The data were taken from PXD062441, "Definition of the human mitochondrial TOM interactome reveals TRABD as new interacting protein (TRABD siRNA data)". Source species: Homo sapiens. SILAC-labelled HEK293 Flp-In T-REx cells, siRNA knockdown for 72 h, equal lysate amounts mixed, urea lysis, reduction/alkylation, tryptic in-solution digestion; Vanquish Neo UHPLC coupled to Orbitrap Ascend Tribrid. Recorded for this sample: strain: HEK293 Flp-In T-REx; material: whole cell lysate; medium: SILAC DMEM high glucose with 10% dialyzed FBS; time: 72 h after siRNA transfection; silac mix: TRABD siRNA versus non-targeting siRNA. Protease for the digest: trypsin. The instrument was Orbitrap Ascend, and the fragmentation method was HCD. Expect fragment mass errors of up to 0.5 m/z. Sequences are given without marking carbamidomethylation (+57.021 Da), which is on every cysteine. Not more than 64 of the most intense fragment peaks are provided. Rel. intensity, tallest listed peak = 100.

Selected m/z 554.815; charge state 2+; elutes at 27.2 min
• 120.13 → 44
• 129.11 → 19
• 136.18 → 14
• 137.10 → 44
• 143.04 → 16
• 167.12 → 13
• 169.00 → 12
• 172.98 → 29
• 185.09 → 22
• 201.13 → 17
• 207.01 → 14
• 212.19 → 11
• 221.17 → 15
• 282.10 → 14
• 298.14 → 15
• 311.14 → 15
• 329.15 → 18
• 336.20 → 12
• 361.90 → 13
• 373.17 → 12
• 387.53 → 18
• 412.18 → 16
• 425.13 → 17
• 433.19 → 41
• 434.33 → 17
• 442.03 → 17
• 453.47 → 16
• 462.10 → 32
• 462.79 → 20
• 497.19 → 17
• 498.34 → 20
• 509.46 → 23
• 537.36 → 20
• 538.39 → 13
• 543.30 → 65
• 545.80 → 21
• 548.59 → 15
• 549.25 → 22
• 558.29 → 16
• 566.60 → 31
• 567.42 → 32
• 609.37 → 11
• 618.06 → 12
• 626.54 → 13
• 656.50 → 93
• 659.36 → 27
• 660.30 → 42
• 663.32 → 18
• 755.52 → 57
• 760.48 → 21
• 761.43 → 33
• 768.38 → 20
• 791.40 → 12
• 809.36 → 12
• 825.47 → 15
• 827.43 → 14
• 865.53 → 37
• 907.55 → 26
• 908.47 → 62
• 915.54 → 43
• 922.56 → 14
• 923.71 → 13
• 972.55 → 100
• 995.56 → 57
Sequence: K(+8.01)GCVITISGR(+10.01) (firm, 99%)
Modified residues: a heavy SILAC label on K1 and a heavy SILAC label on R10
Formula: C33[13C]12H83N9[15N]6O14S
Cleavages seen: 7 of 9
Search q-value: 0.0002
Source protein: Cytosolic acyl coenzyme A thioester hydrolase (ACOT7, O00154)
Stretches of unproven order: T6-I7, S8-G9
Labelled peaks: {"167.12": "y1-18", "185.09": "y1", "311.14": "y3-18", "329.15": "y3", "336.20": "b3-18", "543.30": "y5", "545.80": "p-18^2+", "549.25": "b5-17", "566.60": "b5", "656.50": "y6", "755.52": "y7", "907.55": "b9-17", "915.54": "y8", "972.55": "y9"}